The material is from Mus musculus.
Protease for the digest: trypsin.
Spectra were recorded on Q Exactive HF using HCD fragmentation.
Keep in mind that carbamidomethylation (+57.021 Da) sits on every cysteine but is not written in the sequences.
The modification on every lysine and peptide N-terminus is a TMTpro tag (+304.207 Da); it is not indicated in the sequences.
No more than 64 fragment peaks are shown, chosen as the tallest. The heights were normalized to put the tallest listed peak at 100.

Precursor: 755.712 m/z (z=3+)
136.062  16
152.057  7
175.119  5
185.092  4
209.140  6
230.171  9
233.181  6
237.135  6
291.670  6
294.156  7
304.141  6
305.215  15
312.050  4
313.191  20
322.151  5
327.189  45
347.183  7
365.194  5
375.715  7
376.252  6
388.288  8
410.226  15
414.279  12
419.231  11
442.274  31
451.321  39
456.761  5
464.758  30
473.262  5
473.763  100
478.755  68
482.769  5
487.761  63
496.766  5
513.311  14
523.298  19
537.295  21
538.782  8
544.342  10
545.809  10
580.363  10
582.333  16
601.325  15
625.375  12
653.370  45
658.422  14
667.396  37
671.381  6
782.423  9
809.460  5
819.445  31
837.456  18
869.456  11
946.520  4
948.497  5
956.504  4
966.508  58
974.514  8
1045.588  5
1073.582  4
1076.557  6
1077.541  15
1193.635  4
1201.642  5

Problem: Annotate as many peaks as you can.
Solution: 451.321 is y1, 580.363 is y2, 667.396 is y3, 782.423 is y4, 869.456 is y5, 966.508 is y6, 1193.635 is y8, 442.274 is b1, 513.311 is b2, 948.497 is y6-H2O, 1076.557 is y7-H2O, 1077.541 is y7-NH3, 538.782 is y7-H2O++, 582.333 is b3-H3PO4, 291.670 is b3-H3PO4++, 653.370 is b4-H3PO4, 327.189 is b4-H3PO4++, 375.715 is b5-H3PO4++, 837.456 is b6-H3PO4, 419.231 is b6-H3PO4++, 974.514 is b7-H3PO4, 487.761 is b7-H3PO4++, 1073.582 is b8-H3PO4, 537.295 is b8-H3PO4++, 1201.642 is b9-H3PO4, 601.325 is b9-H3PO4++, 414.279 is a1, 185.092 is int(PS), 209.140 is int(HV-CO), 237.135 is int(HV), 304.141 is int(PSH-H2O), 322.151 is int(PSH), 365.194 is int(HVQ), 305.215 is cleaved tag

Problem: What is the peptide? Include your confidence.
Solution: HAS[Phospho]APSHVQPSDSEK
Est. probability: 95%
Other possibilities: nothing close

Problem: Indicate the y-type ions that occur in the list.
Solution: y1, y2, y3, y4, y5, y6 and y8.